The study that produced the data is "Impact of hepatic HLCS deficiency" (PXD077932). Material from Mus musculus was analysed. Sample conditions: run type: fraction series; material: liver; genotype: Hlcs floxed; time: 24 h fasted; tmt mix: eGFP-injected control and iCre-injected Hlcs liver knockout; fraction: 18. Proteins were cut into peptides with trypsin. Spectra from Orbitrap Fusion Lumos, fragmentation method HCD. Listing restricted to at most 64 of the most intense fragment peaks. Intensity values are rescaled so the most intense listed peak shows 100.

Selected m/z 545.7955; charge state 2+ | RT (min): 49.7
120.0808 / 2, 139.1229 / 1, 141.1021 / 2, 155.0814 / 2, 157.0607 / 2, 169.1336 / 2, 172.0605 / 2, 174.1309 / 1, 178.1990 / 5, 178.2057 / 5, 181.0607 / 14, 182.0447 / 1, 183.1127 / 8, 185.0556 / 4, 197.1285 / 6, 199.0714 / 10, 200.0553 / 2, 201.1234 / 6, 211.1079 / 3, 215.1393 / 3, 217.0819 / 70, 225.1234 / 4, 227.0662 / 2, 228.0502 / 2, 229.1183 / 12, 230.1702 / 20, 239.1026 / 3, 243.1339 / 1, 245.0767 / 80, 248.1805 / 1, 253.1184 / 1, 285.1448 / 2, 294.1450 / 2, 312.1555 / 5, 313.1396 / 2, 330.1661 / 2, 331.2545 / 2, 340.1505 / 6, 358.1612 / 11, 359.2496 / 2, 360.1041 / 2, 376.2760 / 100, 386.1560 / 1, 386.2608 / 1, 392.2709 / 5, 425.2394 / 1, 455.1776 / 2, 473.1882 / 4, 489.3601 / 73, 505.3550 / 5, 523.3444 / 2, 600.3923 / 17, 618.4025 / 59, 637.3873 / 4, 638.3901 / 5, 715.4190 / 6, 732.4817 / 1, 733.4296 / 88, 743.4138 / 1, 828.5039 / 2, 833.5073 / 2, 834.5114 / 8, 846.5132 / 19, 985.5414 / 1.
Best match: DELDELK[+229.1629]
Estimated confidence: 0.98
Modified residues: a TMT 6/10/11-plex tag on K7; Elemental formula: C44[13C]4H80N9[15N]O18; Calculated mass: 1089.5757 Da; Mass error: +0.7 ppm; Share of listed intensity explained: 82%; Backbone bonds with an ion: 5 of 6; Observed mass: 1089.576 Da; Residues the ladder does not order: D1-E2
Fragment ions:
- 201.12: internal LD-CO
- 215.14: internal EL-CO
- 217.08: a2+
- 225.12: internal EL-H2O
- 227.07: b2-H2O+
- 229.12: internal LD
- 230.17: intact tag
- 243.13: internal EL
- 245.08: b2+
- 330.17: a3+
- 340.15: b3-H2O+
- 358.16: b3+
- 359.25: y1-NH3+
- 376.28: y1+
- 455.18: b4-H2O+
- 473.19: b4+
- 489.36: y2+
- 600.39: y3-H2O+
- 618.40: y3+
- 715.42: y4-H2O+
- 733.43: y4+
- 828.50: y5-H2O+
- 846.51: y5+